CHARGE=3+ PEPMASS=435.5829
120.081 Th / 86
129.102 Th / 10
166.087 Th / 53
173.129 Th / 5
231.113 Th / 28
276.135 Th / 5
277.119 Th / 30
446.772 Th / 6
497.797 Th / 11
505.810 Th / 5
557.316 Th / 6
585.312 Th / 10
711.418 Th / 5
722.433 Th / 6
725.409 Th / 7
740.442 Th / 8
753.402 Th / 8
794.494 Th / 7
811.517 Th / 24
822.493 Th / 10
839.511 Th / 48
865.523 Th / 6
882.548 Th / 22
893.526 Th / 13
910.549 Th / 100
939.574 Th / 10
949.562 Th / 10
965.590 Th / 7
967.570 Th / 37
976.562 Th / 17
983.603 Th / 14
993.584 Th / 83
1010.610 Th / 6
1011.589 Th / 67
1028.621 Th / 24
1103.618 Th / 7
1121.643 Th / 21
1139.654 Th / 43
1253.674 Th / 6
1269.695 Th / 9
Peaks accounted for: 120.081 -> F immonium, 129.102 -> b2++, 166.087 -> y1+, 276.135 -> y2-H2O+, 277.119 -> y2-NH3+, 446.772 -> b8-H2O++, 722.433 -> b6-H2O+, 740.442 -> b6+, 811.517 -> a7+, 839.511 -> b7+, 882.548 -> a8+, 893.526 -> b8-NH3+, 910.549 -> b8+, 983.603 -> a9+, 993.584 -> b9-H2O+, 1011.589 -> b9+, 1121.643 -> b10-H2O+, 1139.654 -> b10+
Peptide: KKRPETVATQF [99%]
Molecular formula: C58H97N17O17
Precursor error: +1.6 ppm
Explained intensity: 73%
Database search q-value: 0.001
Taxon: Homo sapiens

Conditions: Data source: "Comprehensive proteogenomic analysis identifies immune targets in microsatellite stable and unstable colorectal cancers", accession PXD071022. Biological source: Homo sapiens. Experimental condition: material: primary tumor tissue (colon); clinical group: colorectal adenocarcinoma; extract: HLA class I peptides (W6/32 immunoprecipitation). No enzymatic digestion preceded the measurement of these peptides. The measurements were made on Orbitrap Ascend.